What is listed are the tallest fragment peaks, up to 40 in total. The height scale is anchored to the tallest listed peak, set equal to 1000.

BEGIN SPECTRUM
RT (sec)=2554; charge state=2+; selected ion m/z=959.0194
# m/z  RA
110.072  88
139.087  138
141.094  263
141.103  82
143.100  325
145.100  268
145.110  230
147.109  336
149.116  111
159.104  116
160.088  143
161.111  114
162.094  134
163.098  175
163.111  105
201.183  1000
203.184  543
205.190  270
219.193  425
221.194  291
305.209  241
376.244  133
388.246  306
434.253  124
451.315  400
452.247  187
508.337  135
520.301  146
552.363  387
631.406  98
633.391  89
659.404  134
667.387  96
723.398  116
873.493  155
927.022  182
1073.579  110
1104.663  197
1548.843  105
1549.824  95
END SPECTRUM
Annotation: 451.32 y1 +K[iTRAQ8plex] | 552.36 y2 +T | 667.39 y3 +D | 452.25 b1 +[iTRAQ8plex]-M[Oxidation] | 723.40 b4 +TGL | 659.40 b4-CH4SO | 873.49 b6-CH4SO | 1073.58 b8-CH4SO | 927.02 parent-CH4SO^2 | 305.21 tag ion
Interpretation: [iTRAQ8plex]-M[Oxidation]TGLVDEAIDTK[iTRAQ8plex]
Confidence: 0.90
Not ruled out: -
Modified residues: an iTRAQ 8-plex tag on the N-terminus, oxidation on M1 and an iTRAQ 8-plex tag on K12
Formula: C68[13C]14H141N19[15N]2O28S
Calculated mass: 1916.0386 Da
From protein: Vinculin (VCL, P18206)
Taxon: Homo sapiens
Neutral mass: 1916.024 Da
Order taken from the database: T2-L4, V5-I9

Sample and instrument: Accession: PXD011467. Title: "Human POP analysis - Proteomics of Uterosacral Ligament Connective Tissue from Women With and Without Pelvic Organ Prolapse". Sample organism: Homo sapiens. Conditions of this sample: material: uterosacral ligament connective tissue. The proteins were cleaved with trypsin. Instrument used: Q Exactive.